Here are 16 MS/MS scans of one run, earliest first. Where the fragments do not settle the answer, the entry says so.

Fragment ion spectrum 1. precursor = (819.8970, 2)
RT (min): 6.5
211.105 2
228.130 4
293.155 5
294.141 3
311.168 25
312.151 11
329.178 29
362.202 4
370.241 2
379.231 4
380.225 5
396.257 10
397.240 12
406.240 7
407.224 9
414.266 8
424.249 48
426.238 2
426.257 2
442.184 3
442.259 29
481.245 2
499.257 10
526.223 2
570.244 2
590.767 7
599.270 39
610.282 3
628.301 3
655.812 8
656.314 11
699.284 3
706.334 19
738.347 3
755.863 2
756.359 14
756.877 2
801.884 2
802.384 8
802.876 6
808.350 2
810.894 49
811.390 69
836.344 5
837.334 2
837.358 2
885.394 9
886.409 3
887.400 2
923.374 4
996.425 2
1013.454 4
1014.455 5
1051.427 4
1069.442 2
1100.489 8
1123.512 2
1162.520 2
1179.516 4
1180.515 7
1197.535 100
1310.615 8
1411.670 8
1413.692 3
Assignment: QVTIPSQEQEHSQK [very high]
PTMs: none; Error: -13.1 ppm; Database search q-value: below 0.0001
Fragment matches:
1197.535 y10
811.390 prec-NH3++
810.894 prec-H2O++
424.249 b4-H2O
599.270 y10++
329.178 b3
442.259 b4
311.168 b3-H2O
706.334 y12++
756.359 y6
312.151 b3-NH3
656.314 y11++ M+1
499.257 y4
885.394 y7
1100.489 y9
1411.670 y12
1310.615 y11
655.812 y11++
414.266 a4
1180.515 y10-NH3
1014.455 y8 M+1
1013.454 y8
1179.516 y10-H2O
228.130 b2
362.202 y3
628.301 y5
699.284 internal PSQEQE
738.347 y6-H2O
610.282 y5-H2O
481.245 y4-H2O
755.863 y13++
570.244 internal PSQEQ
1123.512 b10-NH3
996.425 y8-NH3
211.105 b2-NH3

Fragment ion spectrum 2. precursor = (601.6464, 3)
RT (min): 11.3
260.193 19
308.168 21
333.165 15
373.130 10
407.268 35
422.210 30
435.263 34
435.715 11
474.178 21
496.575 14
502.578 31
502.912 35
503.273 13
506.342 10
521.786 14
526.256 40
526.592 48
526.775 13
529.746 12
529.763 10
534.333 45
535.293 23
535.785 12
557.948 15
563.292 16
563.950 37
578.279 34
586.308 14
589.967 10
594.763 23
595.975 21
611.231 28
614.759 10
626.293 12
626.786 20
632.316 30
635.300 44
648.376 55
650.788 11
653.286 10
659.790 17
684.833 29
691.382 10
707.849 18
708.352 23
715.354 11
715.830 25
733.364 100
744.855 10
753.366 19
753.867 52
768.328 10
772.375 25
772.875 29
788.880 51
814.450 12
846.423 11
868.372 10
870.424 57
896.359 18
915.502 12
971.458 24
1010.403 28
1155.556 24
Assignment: LLAHVNPSTHTENELK [very high]
PTMs: none; Error: -8.2 ppm; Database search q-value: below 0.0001
Fragment matches:
733.364 y6
870.424 y7
648.376 b6
788.880 y14++
526.592 y14+++ M+1
534.333 b5
635.300 y11++
526.256 y14+++
563.950 y15+++
502.912 y13+++ M+1
578.279 y10++
435.263 b4
502.578 y13+++
422.210 internal AHVN
632.316 y5
772.875 b14++ M+1
684.833 y12++
772.375 b14++
1155.556 y10
971.458 y8
708.352 b13++ M+1
308.168 internal AHV
595.975 prec-NH3+++
474.178 internal TENE
626.786 y11-NH3++
753.366 y13++
260.193 y2
707.849 b13++
586.308 b11++
503.273 y4
526.775 b10-H2O++
915.502 b9-H2O
626.293 y11-H2O++
535.785 b10++
814.450 b8-H2O
715.354 y6-H2O
435.715 y7++
373.130 internal ENE
506.342 a5
744.855 y13-NH3++
653.286 internal PSTHTE

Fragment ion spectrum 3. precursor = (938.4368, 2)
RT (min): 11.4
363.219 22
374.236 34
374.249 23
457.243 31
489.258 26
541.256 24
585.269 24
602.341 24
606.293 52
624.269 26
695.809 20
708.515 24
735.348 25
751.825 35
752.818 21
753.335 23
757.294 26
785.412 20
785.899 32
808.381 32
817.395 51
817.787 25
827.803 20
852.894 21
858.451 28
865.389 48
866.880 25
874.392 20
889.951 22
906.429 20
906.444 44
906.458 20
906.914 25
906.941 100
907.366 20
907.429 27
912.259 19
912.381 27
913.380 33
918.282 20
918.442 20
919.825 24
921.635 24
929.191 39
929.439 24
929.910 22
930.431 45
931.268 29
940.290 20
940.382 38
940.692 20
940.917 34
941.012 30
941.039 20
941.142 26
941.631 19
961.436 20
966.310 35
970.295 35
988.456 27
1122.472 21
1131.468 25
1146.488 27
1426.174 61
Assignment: AGDKPHM(+15.99)QTYEIDLNK [high]
PTMs: oxidation on M7; Error: -12.9 ppm; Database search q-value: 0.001
Fragment matches:
606.293 b6
865.389 b15++
906.444 prec-CH4SO++
751.825 b13++
374.236 y3
808.381 b14++
489.258 y4
602.341 y5
929.439 prec-H2O++
753.335 b7
929.910 prec-NH3++
695.809 y11-NH3++

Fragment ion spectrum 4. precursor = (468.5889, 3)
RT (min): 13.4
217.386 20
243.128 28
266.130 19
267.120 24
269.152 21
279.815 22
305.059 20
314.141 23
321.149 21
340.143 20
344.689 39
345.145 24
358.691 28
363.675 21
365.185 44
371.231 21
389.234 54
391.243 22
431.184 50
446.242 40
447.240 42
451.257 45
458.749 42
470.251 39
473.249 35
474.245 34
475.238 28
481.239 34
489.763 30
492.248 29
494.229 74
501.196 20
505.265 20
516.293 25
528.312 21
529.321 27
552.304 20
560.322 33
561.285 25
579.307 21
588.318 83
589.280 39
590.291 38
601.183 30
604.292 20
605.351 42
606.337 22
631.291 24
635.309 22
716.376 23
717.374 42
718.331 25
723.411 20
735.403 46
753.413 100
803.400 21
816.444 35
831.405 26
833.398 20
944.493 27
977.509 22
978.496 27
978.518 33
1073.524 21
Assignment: no peptide assigned

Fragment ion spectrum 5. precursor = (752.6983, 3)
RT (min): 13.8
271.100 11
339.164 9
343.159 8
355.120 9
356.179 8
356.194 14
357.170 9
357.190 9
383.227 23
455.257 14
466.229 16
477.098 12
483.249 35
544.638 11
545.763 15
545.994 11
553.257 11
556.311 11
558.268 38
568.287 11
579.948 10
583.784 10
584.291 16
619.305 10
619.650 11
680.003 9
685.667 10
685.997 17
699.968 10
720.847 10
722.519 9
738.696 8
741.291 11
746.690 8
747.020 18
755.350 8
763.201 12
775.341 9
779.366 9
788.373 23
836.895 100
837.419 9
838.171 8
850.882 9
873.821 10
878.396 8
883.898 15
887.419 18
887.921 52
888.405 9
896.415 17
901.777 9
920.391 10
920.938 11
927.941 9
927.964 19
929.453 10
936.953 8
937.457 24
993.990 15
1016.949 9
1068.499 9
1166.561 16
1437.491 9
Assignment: (+42.01)-MPLSLPPQGDHGESSPSRPPK [low]
Fragment matches:
836.895 b16++
788.373 b15++
927.964 y18-H2O++
747.020 prec-NH3+++
356.194 a3
779.366 b15-H2O++
746.690 prec-H2O+++
936.953 y18++

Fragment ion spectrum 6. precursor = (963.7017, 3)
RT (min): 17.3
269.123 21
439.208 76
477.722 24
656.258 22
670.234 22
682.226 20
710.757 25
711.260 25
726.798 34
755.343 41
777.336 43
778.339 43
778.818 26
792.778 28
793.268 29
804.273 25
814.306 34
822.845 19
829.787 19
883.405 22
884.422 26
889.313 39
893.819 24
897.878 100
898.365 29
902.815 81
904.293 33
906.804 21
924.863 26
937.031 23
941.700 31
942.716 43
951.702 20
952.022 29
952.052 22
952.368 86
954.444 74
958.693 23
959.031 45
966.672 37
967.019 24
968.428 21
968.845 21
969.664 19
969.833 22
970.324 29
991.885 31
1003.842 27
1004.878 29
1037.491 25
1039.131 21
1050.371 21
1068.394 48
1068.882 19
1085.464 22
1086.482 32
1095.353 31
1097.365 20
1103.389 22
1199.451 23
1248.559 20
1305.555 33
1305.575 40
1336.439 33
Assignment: GKDTC(+57.02)EEDC(+57.02)PGSTM(+15.99)GYMAQSTQYEK [high]
PTMs: carbamidomethylation on C5, carbamidomethylation on C9 and oxidation on M14; Error: -14.3 ppm; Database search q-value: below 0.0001
Fragment matches:
897.878 y16++
902.815 b16++
439.208 y3
954.444 y8
777.336 y13++
755.343 y6
1305.575 y11
726.798 y12++
1336.439 b12
1095.353 b9
792.778 b14++
1003.842 b18++
710.757 b13-NH3++
711.260 b13-NH3++ M+1
477.722 y8++
893.819 b16-H2O++
883.405 y7
1085.464 y9
1248.559 y10

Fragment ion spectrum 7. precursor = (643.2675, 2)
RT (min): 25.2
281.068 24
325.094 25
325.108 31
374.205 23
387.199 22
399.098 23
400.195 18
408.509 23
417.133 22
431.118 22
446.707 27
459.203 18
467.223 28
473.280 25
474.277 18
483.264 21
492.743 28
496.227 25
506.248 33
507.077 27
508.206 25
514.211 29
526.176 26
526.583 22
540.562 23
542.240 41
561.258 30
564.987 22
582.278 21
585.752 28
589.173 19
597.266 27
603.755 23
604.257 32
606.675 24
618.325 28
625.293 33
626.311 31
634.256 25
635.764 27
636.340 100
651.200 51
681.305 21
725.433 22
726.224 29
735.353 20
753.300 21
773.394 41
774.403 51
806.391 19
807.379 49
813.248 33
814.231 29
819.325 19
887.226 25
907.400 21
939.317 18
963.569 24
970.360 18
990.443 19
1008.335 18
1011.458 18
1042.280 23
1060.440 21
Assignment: unassigned

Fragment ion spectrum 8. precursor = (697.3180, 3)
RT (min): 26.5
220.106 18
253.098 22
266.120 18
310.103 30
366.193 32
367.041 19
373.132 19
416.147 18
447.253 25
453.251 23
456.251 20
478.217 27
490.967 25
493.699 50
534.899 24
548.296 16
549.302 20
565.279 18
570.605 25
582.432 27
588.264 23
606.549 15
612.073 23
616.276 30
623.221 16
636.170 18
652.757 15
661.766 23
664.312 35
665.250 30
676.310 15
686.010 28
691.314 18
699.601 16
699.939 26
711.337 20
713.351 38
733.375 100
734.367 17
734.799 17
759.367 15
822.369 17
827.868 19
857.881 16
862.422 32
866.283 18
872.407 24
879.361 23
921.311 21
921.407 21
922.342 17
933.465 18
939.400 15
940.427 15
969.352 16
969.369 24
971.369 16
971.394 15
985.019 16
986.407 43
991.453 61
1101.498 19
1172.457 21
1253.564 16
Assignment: QHVAQFC(+57.02)DIEENATNVSK [high]
PTMs: carbamidomethylation on C7; Error: -10.2 ppm; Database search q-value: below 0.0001
Fragment matches:
733.375 y7
991.453 y9
493.699 b8++
986.407 b8
862.422 y8
447.253 y4
969.369 b8-NH3
879.361 b15++
373.132 internal EEN
827.868 y14++
691.314 prec-H2O+++
266.120 b2
822.369 b14++
548.296 y5

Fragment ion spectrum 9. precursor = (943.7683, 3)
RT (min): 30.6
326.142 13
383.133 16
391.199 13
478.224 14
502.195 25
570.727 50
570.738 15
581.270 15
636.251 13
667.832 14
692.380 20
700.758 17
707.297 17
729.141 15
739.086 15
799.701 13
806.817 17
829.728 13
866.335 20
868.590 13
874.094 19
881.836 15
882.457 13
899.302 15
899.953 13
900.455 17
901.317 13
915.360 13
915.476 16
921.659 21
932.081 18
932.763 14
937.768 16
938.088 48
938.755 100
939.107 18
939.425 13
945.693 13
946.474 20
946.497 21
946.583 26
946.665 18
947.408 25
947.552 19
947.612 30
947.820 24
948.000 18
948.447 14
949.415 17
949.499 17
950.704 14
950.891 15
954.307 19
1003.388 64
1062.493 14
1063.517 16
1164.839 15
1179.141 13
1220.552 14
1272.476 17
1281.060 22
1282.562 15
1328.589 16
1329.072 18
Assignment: IRPISSIGQVQSYMEHHC(+57.02)NNSTDR [high]
PTMs: carbamidomethylation on C18; Error: -8.9 ppm; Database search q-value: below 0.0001
Fragment matches:
1003.388 y8
938.088 prec-NH3+++
502.195 y8++
866.335 y7
700.758 y11++
937.768 prec-H2O+++
570.738 y9++
1062.493 b18++
478.224 y4
391.199 y3

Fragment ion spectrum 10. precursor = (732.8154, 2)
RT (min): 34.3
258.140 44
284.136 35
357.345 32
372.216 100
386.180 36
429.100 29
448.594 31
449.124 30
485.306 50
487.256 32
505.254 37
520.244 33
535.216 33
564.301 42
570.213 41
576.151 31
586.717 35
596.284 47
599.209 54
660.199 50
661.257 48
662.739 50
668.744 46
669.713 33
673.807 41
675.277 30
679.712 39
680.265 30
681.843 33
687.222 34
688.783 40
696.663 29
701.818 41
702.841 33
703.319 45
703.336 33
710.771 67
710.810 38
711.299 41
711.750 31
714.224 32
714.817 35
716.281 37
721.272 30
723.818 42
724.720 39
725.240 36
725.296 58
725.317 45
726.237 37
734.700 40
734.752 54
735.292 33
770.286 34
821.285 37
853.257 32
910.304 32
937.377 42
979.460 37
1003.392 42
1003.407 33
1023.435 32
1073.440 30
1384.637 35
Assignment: not identified

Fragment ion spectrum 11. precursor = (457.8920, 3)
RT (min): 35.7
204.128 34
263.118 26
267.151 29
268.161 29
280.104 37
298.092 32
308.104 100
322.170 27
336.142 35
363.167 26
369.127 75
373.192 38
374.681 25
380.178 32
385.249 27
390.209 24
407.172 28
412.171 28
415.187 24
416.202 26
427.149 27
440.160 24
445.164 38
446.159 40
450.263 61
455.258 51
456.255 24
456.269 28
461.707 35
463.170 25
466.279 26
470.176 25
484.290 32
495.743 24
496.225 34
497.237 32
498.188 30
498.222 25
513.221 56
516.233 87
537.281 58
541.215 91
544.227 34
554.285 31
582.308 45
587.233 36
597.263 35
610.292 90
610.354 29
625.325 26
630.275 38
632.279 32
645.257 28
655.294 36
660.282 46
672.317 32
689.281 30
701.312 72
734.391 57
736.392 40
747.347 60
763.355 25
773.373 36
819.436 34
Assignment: unidentified

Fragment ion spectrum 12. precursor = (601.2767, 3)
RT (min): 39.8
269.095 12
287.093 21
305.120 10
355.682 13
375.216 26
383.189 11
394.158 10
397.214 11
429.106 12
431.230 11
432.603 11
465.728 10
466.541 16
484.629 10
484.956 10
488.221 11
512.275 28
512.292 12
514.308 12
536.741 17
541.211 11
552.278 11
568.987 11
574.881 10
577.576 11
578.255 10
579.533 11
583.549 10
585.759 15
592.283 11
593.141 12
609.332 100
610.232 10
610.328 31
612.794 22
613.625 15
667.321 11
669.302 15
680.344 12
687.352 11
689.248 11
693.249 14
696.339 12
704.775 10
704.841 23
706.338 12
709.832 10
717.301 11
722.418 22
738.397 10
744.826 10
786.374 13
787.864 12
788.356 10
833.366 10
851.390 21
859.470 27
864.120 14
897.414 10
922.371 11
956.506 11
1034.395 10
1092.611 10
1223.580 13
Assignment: TEYWTMMHIPHVEK [high]
PTMs: none; Error: -13.6 ppm; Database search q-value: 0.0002
Fragment matches:
609.332 y5
512.275 y4
859.470 y7
375.216 y3
704.841 y11++
722.418 y6
786.374 y12++
552.278 y9-H2O++
394.158 b3

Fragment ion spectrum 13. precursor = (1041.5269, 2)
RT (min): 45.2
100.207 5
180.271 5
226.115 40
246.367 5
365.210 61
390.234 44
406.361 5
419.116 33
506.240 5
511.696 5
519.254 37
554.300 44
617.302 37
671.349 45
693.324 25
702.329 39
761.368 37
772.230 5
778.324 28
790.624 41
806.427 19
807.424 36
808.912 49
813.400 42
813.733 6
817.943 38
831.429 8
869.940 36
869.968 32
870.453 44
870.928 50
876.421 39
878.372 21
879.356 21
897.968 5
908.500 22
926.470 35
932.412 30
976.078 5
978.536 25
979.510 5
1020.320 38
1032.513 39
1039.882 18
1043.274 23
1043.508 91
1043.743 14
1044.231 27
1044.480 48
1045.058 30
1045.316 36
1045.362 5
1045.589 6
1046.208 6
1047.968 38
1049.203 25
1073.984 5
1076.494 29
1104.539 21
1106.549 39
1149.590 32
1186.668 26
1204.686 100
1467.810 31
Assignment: TEIIC(+57.02)C(+57.02)TLIATPVGYDKK [high]
PTMs: carbamidomethylation on C5 and carbamidomethylation on C6; Error: -6.9 ppm; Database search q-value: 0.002
Fragment matches:
1204.686 y11
390.234 y3
813.400 y14++
1032.513 prec-H2O++
617.302 b5
869.940 y15++
1186.668 y11-H2O
978.536 y9
1104.539 b9
878.372 b7
806.427 y7

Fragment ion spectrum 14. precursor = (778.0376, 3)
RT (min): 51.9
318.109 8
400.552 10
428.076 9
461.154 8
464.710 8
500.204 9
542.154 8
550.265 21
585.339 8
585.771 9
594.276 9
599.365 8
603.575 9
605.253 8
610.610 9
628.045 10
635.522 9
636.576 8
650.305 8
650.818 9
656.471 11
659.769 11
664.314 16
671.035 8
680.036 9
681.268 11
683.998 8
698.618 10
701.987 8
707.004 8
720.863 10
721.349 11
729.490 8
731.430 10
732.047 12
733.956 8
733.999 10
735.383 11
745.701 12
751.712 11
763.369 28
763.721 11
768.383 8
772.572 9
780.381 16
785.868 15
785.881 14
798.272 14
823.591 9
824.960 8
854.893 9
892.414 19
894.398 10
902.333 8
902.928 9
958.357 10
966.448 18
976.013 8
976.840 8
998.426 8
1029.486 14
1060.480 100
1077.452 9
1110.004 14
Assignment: LVGMENSSSHATLIENVLM(+15.99)DR [high]
PTMs: oxidation on M19; Error: -12.4 ppm; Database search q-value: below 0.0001
Fragment matches:
1060.480 y19++
763.369 y6
550.265 y4
892.414 y7
966.448 y17++
664.314 b13++
1110.004 y20++
720.863 b14++
318.109 internal GME

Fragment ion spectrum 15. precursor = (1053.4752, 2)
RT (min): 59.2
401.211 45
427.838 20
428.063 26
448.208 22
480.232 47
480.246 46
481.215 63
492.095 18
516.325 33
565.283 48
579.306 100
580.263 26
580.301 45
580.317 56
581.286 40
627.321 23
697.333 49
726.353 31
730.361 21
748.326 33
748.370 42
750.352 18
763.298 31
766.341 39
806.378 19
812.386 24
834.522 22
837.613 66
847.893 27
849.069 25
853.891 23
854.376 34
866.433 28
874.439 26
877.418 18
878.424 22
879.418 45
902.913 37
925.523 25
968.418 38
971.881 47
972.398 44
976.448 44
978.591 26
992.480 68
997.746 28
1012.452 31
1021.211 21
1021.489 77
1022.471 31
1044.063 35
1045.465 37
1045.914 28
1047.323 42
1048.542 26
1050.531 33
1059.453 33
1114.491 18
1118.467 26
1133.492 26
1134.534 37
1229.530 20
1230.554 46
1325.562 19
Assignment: GLMVYANQVASDMM(+15.99)VSVM(+15.99)K [moderate]; or GLMVYANQVASDM(+15.99)MVSVM(+15.99)K [very low]
Fragment matches, taking the likeliest candidate:
579.306 y5
1021.489 prec-CH4SO++
480.246 y4
972.398 y8
968.418 y17++
902.913 y16++
1134.534 b11
1059.453 y9
726.353 y6
1229.530 y11
877.418 b8

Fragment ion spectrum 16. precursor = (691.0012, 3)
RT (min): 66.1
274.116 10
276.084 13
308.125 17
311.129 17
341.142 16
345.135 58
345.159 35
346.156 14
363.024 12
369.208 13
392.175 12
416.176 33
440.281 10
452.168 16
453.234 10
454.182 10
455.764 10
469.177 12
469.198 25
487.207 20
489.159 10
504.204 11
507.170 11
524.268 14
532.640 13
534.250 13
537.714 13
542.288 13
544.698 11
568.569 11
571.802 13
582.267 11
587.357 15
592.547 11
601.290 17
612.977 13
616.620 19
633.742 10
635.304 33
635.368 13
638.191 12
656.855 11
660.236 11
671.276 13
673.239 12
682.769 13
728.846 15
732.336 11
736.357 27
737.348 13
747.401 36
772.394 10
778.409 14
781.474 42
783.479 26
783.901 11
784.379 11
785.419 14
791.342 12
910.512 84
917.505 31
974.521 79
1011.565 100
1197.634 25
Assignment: LYHNTRDC(+57.02)TIPAYYKR [very low]
Fragment matches:
1011.565 y8
910.512 y7
635.304 y10-NH3++
785.419 b6
772.394 y12++
455.764 y7++

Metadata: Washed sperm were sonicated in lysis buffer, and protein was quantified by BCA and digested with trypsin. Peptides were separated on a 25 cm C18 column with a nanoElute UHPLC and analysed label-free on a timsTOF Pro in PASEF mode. Sample conditions: organism: Macaca fascicularis; material: sperm. Enzyme used for proteolysis: trypsin. Data were collected on timsTOF Pro.